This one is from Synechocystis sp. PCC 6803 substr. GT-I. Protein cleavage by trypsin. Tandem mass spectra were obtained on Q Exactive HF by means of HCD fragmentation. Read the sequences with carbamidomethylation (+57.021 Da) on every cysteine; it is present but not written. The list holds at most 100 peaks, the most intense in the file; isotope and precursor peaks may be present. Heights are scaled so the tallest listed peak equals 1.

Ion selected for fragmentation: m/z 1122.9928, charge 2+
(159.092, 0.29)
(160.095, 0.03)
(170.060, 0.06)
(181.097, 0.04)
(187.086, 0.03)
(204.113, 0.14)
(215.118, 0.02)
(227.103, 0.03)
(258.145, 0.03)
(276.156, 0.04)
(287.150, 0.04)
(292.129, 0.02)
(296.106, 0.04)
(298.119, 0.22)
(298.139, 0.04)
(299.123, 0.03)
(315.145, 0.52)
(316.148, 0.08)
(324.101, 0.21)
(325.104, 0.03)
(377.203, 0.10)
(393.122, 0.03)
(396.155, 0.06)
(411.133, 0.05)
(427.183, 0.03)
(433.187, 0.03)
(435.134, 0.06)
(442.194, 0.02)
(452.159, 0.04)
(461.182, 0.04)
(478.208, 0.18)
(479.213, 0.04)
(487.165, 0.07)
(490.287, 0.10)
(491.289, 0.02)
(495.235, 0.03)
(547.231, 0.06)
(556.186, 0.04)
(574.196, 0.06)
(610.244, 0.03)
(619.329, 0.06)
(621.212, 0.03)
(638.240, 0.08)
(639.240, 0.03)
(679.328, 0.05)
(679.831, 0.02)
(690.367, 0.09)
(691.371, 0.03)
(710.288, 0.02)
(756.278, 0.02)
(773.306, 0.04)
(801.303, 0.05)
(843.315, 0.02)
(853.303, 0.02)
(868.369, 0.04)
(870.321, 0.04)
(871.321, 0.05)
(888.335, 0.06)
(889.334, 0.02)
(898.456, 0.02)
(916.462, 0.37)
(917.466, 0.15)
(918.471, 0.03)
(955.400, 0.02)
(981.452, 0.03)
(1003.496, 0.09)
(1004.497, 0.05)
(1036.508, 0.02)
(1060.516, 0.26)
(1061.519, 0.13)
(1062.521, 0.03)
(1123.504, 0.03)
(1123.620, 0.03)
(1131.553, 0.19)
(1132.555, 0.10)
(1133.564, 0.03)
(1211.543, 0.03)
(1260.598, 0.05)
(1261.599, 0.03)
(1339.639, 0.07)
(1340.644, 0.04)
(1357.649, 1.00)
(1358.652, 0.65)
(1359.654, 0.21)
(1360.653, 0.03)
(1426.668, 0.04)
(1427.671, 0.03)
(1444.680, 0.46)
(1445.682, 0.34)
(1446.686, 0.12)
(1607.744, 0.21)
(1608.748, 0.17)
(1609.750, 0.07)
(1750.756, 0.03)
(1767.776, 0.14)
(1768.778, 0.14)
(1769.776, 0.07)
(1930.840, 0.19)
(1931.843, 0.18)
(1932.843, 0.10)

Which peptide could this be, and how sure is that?
1. WQYCYSPEAGSPEAELTEK (prob. 0.99)

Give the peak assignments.
y13+ (1357.65); y13+ M+1 (1358.65); b2+ (315.15); y14+ (1444.68); y8+ (916.46); y14+ M+1 (1445.68); imm. W (159.09); y10+ (1060.52); b2-NH3+ (298.12); int. YC (324.10); y15+ (1607.74); y13+ M+2 (1359.65); y11+ (1131.55); y17+ (1930.84); y17+ M+1 (1931.84); b3+ (478.21); y15+ M+1 (1608.75); y8+ M+1 (917.47); y16+ (1767.78); y16+ M+1 (1768.78); y10+ M+1 (1061.52); y14+ M+2 (1446.69); y3+ (377.20); y17+ M+2 (1932.84); y11+ M+1 (1132.56); y4+ (490.29); y9+ (1003.50); y6+ (690.37); b4+ (638.24); b2+ M+1 (316.15); int. YCY (487.17); y15+ M+2 (1609.75); y16+ M+2 (1769.78); y13-H2O+ (1339.64); int. YCYS (574.20); y5+ (619.33); b6+ (888.34); y12+ (1260.60); int. CYS (411.13); y9+ M+1 (1004.50); y13++ (679.33); b5+ (801.30); y13-H2O+ M+1 (1340.64); b6-H2O+ (870.32); a2+ (287.15); y14-H2O+ (1426.67); b3+ M+1 (479.21); int. YC-CO (296.11); int. PEA (298.14); a5+ (773.31); y2+ (276.16); int. QYC (452.16); b3-NH3+ (461.18); y12+ M+1 (1261.60); int. PEAE (427.18); y8+ M+2 (918.47); imm. W M+1 (160.10); b4+ M+1 (639.24); y14-H2O+ M+1 (1427.67); int. YC M+1 (325.10); y10+ M+2 (1062.52); a4+ (610.24); y11+ M+2 (1133.56); y13+ M+3 (1360.65); y2-H2O+ (258.15); int. PE (227.10); int. CYS-H2O (393.12); b2-NH3+ M+1 (299.12); b4-NH3+ (621.21); y16-NH3+ (1750.76); y6+ M+1 (691.37); y13++ M+1 (679.83); b6+ M+1 (889.33); int. PEAGS (442.19); int. QY (292.13); y4+ M+1 (491.29); y8-H2O+ (898.46)

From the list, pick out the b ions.
b2, b3, b4, b5 and b6.

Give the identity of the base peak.
mz=1357.649; ion=y13+; description=the last 13 residues (PEAGSPEAELTEK), charge 1+

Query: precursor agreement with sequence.
Expected m/z 1122.9913; deviation +1.3 ppm.

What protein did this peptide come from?
Oxygen-dependent coproporphyrinogen-III oxidase (hemF, P72848), residues 312 to 330.